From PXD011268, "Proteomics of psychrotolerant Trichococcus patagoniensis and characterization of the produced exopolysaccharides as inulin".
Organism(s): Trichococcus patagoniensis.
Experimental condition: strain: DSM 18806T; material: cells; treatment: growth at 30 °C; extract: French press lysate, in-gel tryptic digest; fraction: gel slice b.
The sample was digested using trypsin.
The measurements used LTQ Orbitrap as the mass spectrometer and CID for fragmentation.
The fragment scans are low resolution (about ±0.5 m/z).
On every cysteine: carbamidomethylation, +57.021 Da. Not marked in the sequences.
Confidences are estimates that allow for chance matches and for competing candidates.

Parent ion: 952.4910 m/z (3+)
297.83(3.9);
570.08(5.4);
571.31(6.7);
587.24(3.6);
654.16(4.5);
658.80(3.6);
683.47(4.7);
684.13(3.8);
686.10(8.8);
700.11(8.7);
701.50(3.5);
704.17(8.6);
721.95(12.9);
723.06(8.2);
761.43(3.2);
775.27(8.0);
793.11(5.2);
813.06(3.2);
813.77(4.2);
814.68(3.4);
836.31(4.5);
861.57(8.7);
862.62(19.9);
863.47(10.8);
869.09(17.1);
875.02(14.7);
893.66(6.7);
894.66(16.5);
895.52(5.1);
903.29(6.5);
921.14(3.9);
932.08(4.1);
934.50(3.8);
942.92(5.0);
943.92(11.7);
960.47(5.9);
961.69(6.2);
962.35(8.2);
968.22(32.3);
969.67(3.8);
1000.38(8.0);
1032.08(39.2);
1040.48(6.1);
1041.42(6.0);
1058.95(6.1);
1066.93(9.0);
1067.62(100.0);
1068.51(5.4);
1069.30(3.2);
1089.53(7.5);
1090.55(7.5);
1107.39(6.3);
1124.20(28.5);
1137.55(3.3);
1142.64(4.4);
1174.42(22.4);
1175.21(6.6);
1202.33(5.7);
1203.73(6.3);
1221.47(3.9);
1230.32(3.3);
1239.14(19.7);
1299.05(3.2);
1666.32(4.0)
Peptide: SYQETIAQWNNFALLESTLKEELK, 90%
Precursor error: +4.3 ppm | From protein: Phosphoglucomutase (C8U37_106131, A0A2T5IMG8) | Protein positions: 2-25 | Observed mass: 2854.451 Da | Residues the ladder does not order: S1-Y2, N11-K24
What each peak is:
297.83(3.9) "none";
570.08(5.4) "none";
571.31(6.7) "none";
587.24(3.6) "none";
654.16(4.5) "none";
658.80(3.6) "none";
683.47(4.7) "none";
684.13(3.8) "none";
686.10(8.8) "none";
700.11(8.7) "none";
701.50(3.5) "none";
704.17(8.6) "b6-H2O";
721.95(12.9) "none";
723.06(8.2) "none";
761.43(3.2) "none";
775.27(8.0) "b7-H2O";
793.11(5.2) "none";
813.06(3.2) "none";
813.77(4.2) "none";
814.68(3.4) "none";
836.31(4.5) "none";
861.57(8.7) "none";
862.62(19.9) "none";
863.47(10.8) "none";
869.09(17.1) "y22+++";
875.02(14.7) "y15++";
893.66(6.7) "none";
894.66(16.5) "none";
895.52(5.1) "none";
903.29(6.5) "none";
921.14(3.9) "none";
932.08(4.1) "none";
934.50(3.8) "none";
942.92(5.0) "none";
943.92(11.7) "none";
960.47(5.9) "none";
961.69(6.2) "none";
962.35(8.2) "none";
968.22(32.3) "y16++";
969.67(3.8) "none";
1000.38(8.0) "none";
1032.08(39.2) "y17++";
1040.48(6.1) "none";
1041.42(6.0) "none";
1058.95(6.1) "none";
1066.93(9.0) "none";
1067.62(100.0) "y18++";
1068.51(5.4) "none";
1069.30(3.2) "none";
1089.53(7.5) "b9-H2O";
1090.55(7.5) "none";
1107.39(6.3) "b9";
1124.20(28.5) "y19++";
1137.55(3.3) "none";
1142.64(4.4) "none";
1174.42(22.4) "y20++";
1175.21(6.6) "none";
1202.33(5.7) "none";
1203.73(6.3) "none";
1221.47(3.9) "b10";
1230.32(3.3) "none";
1239.14(19.7) "y21++";
1299.05(3.2) "none";
1666.32(4.0) "none"